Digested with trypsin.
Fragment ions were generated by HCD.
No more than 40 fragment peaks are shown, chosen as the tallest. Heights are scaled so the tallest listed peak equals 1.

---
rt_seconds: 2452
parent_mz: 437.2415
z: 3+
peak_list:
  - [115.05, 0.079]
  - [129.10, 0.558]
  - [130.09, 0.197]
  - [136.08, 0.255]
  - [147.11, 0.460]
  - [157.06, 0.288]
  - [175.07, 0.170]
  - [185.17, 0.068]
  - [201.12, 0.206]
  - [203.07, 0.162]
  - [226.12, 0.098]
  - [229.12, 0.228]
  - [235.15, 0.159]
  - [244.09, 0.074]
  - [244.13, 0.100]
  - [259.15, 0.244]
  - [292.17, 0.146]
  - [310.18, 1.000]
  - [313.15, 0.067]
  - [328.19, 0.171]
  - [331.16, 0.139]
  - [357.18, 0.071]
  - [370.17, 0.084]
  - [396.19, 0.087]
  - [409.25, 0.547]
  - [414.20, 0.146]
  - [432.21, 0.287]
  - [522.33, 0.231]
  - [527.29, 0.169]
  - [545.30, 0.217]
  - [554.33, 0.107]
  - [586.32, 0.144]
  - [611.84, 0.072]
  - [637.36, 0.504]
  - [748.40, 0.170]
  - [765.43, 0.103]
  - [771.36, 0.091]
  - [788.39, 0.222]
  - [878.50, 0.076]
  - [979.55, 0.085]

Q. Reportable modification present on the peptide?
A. No, nothing to report.

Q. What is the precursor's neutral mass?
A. Mass (neutral) 1308.703 Da, computed as (m/z − 1.00728) × 3.

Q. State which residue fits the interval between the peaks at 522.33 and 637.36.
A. Gap of 115.03 observed, consistent with residue mass 115.03 for aspartate (D).

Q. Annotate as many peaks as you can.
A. 147.11 y1 | 310.18 y2 | 409.25 y3 | 522.33 y4 | 637.36 y5 | 765.43 y6 | 878.50 y7 | 979.55 y8 | 554.33 y9^2 | 611.84 y10^2 | 203.07 b2 | 331.16 b3 | 432.21 b4 | 545.30 b5 | 788.39 b7 | 129.10 y1-18 | 130.09 y1-17 | 292.17 y2-18 | 748.40 y6-17 | 313.15 b3-18 | 414.20 b4-18 | 527.29 b5-18 | 771.36 b7-17 | 175.07 a2 | 201.12 internal-DI-28 | 229.12 internal-DI | 244.09 internal-QD | 244.13 internal-DK | 328.19 internal-DIV | 357.18 internal-LQD | 136.08 Imm-Y

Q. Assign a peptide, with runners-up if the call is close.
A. SDKTLQDIVYK [confident, 99%]

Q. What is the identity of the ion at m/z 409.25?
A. m/z: 409.25 | Ion: y3 | Description: the last 3 residues (VYK), charge 1+

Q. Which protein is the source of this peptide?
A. Polycomb complex protein BMI-1 (BMI1, P35226), residues 71 to 81; it is shared, with other genes numbering 1.

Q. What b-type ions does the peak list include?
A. b2, b3, b4, b5 and b7.